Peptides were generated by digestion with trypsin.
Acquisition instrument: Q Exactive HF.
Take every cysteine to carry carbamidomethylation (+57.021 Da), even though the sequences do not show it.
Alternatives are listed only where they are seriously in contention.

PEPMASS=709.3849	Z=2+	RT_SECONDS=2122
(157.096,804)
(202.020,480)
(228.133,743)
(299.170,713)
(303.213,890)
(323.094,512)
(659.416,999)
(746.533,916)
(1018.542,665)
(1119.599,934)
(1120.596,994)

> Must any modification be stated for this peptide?
No, nothing to report.

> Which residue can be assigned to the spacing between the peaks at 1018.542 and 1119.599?
Between the peaks lies a gap of 101.057, matching threonine (T), for which the residue mass is 101.048.

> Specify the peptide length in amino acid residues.
A total of 13 residues.

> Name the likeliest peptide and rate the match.
1. VGAATETELKDRK	high

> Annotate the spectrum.
b2 157.096, b3 228.133, b4 299.170, y2 303.213, y5 659.416, y8 1018.542, y9 1119.599, y9 13C 1120.596

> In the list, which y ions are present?
y2, y5, y8 and y9.

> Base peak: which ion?
Ion: y5. m/z: 659.416. Corresponds to the last 5 residues (LKDRK), charge 1+.

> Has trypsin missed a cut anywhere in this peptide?
The enzyme failed to cut after K10 and R12, giving a count of 2.

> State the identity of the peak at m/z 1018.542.
Peak at m/z 1018.542, assigned y8: the last 8 residues (ETELKDRK), charge 1+.